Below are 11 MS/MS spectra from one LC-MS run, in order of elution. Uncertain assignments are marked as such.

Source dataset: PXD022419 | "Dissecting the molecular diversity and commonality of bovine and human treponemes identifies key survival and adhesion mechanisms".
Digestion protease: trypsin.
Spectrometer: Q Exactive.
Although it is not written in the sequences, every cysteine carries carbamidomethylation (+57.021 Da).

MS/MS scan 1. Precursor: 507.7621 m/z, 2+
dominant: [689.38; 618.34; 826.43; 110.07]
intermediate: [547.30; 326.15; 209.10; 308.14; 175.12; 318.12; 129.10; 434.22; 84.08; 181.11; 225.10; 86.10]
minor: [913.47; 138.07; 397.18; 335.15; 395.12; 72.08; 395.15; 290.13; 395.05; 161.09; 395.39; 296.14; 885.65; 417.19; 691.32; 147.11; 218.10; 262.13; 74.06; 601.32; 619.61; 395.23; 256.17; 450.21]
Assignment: TSHAAIVCR (0.99)
Modified residues: only the fixed ones
Explained intensity: 90%
Peak assignments:
ion	m/z
y1+	175.12
y2+	335.15
y3+	434.22
y4+	547.30
y5+	618.34
y6+	689.38
y7+	826.43
y8+	913.47
b3+	326.15
b4+	397.18
y2-NH3+	318.12
y3-NH3+	417.19
y5-NH3+	601.32
b3-H2O+	308.14
b5-H2O+	450.21
a1+	74.06
a2+	161.09
int HA-CO	181.11
int HA	209.10
int SH	225.10
int AAI	256.17
int SHA	296.14
V immonium	72.08
L/I immonium	86.10
H immonium	110.07

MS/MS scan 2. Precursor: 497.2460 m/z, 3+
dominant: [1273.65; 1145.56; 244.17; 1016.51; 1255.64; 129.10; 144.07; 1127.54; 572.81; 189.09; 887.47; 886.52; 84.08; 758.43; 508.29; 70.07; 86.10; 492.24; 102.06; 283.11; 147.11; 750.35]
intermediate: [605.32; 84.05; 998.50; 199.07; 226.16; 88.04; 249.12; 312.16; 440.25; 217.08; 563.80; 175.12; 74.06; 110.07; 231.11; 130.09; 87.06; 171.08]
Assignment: DTEEEGREQLRK (0.90)
Modified residues: none
Explained intensity: 47%
Peak assignments:
ion	m/z
y1+	147.11
y1++	74.06
y7+	886.52
y8++	508.29
y9++	572.81
y10+	1273.65
b2+	217.08
y1-H2O+	129.10
y1-NH3+	130.09
y9-H2O++	563.80
y10-H2O+	1255.64
b2-H2O+	199.07
a1+	88.04
a2+	189.09
E-H2O immonium	84.05
K-NH3 immonium	84.08
L/I immonium	86.10
E immonium	102.06

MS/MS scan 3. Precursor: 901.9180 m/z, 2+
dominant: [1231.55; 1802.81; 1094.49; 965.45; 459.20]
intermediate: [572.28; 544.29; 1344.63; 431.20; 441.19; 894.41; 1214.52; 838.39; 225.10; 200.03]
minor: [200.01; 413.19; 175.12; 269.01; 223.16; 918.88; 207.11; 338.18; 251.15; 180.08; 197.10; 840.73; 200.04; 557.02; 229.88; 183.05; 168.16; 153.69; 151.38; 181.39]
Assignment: SFSHIHEASFQNNER (0.90)
Modified residues: none
Explained intensity: 82%
Peak assignments:
ion	m/z
y1+	175.12
y7+	894.41
y8+	965.45
y9+	1094.49
y10+	1231.55
y11+	1344.63
b4+	459.20
b5+	572.28
b7+	838.39
y10-NH3+	1214.52
b4-H2O+	441.19
a2+	207.11
a4+	431.20
a5+	544.29
int SH-CO	197.10
int HI-CO	223.16
int SH	225.10
int HI	251.15
int SHI	338.18

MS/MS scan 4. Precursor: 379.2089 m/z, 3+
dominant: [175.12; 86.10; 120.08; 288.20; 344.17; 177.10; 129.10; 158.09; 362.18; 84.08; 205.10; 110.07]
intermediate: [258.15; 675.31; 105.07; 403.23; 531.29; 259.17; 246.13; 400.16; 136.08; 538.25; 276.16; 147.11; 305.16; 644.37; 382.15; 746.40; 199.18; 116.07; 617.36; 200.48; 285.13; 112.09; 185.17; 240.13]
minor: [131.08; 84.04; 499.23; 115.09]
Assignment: FNKETLDIR (0.99)
Modified residues: none
Explained intensity: 51%
Peak assignments:
ion	m/z
y1+	175.12
y2+	288.20
y3+	403.23
y5+	617.36
y6+	746.40
y1-NH3+	158.09
int KE-H2O	240.13
int KE	258.15
E-H2O immonium	84.04
K-NH3 immonium	84.08
L/I immonium	86.10
R-NH3 immonium	112.09
F immonium	120.08

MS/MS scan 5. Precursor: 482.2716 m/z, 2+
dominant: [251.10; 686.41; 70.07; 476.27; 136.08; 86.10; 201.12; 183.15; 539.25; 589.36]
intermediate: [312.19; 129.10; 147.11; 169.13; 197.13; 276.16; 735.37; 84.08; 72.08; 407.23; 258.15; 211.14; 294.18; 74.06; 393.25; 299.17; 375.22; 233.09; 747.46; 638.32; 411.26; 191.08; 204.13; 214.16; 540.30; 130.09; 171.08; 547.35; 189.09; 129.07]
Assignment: TDSISIISK (0.90)
Modified residues: none
Explained intensity: 16%
Peak assignments:
ion	m/z
y1+	147.11
y5+	547.35
y7+	747.46
y1-H2O+	129.10
y1-NH3+	130.09
a1+	74.06
a2+	189.09
K-NH3 immonium	84.08
L/I immonium	86.10

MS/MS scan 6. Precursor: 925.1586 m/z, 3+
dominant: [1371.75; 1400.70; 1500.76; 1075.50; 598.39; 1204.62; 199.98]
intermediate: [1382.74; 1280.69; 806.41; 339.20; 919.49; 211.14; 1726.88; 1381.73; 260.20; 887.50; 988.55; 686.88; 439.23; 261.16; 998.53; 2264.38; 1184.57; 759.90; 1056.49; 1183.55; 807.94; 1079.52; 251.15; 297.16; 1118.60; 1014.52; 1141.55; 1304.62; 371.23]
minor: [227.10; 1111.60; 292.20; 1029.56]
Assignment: IPVHTEEIKPEPAQSETASMPLQLK (0.90)
Modified residues: none
Explained intensity: 36%
Peak assignments:
ion	m/z
y2+	260.20
y5+	598.39
y8+	887.50
y9+	988.55
y11+	1204.62
y14+	1500.76
y16+	1726.88
b2+	211.14
b7+	806.41
b8+	919.49
y3-NH3+	371.23
b3-H2O+	292.20
b9-H2O+	1029.56
int PAQ	297.16
int PLQ	339.20

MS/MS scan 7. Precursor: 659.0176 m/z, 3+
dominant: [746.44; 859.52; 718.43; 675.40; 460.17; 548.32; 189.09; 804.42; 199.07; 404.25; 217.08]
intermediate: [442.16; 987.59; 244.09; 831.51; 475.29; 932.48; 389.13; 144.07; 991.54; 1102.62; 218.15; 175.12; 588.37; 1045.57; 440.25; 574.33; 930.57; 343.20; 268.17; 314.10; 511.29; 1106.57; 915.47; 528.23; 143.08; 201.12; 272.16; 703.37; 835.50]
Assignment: ATIVDETTVLQTENTAIR (0.90)
Modified residues: none
Explained intensity: 11%
Peak assignments:
ion	m/z
y1+	175.12
y5+	574.33
y6+	703.37
y7+	804.42
y8+	932.48
y9+	1045.57
b3-H2O+	268.17

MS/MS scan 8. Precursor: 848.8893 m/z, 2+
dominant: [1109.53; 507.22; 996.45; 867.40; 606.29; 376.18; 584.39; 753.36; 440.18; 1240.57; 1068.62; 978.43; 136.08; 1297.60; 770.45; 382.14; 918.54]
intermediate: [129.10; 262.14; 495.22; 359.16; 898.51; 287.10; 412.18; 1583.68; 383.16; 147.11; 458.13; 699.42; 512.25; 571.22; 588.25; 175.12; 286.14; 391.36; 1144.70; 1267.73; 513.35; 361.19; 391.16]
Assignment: IGDNGMLENFVMNDK (0.99)
Modified residues: none
Explained intensity: 71%
Peak assignments:
ion	m/z
y1+	147.11
y2+	262.14
y3+	376.18
y4+	507.22
y5+	606.29
y6+	753.36
y7+	867.40
y8+	996.45
y9+	1109.53
y10+	1240.57
y11+	1297.60
y14+	1583.68
b3+	286.14
b6+	588.25
y1-H2O+	129.10
y3-NH3+	359.16
y8-H2O+	978.43
b4-NH3+	383.16
b5-NH3+	440.18
b6-NH3+	571.22
int GDN	287.10
int NFV	361.19
int ENF	391.16

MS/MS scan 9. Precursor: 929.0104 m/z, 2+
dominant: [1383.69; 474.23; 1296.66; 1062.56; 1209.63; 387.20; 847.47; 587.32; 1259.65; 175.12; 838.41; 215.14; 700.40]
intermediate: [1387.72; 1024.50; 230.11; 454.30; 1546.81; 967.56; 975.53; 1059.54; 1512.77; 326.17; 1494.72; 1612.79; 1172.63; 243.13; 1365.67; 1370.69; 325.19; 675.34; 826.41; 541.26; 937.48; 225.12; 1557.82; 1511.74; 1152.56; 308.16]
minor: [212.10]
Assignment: ISVGIQSLEQQVLSAER (0.90)
Modified residues: none
Explained intensity: 12%
Peak assignments:
ion	m/z
y1+	175.12
y9+	1059.54
y10+	1172.63
y11+	1259.65
y12+	1387.72
y14+	1557.82
y12-NH3+	1370.69
Probably co-isolated: ELTQSSFSQFLLSPDR [z=2] - b2+ 243.13, y3+ 387.20, y4+ 474.23, y5+ 587.32, y6+ 700.40, y7+ 847.47, y8+ 975.53, y9+ 1062.56, y10+ 1209.63, y11+ 1296.66, y12+ 1383.69, y14+ 1612.79

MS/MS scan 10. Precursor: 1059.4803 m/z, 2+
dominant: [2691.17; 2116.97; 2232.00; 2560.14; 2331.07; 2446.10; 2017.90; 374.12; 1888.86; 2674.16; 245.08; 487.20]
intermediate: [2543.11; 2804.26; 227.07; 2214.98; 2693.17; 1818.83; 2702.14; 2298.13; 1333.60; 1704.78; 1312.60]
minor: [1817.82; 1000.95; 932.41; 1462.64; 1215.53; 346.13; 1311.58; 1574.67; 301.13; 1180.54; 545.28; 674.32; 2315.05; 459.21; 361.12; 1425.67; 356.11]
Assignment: NWTYEIMDANETELGGFK (0.60); or something unlisted (0.40)
Peak assignments:
ion	m/z
y11+	1180.54
y12+	1311.58
y16+	1817.82
b2+	301.13
y16+ iso1	1818.83

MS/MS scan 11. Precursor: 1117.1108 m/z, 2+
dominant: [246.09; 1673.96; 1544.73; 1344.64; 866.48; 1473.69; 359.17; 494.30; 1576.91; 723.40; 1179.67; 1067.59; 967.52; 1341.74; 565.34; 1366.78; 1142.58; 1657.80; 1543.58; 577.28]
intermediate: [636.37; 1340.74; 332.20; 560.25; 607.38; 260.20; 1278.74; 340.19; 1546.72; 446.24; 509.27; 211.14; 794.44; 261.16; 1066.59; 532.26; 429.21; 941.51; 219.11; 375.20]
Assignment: ISSADSPPISVIVTPFLQYAK (0.90)
Modified residues: none
Explained intensity: 14%
Peak assignments:
ion	m/z
y4+	509.27
y7+	866.48
y8+	967.52
y9+	1066.59
y10+	1179.67
y11+	1278.74
Probably co-isolated: MNIFALAESDNSFASAASFIK [z=2] - b2+ 246.09, y2+ 260.20, b3+ 359.17, y4+ 494.30, y5+ 565.34, b5+ 577.28, y6+ 636.37, y7+ 723.40, y8+ 794.44, y9+ 941.51, y11+ 1142.58, y13+ 1344.64, y14+ 1473.69, y15+ 1544.73, y16+ 1657.80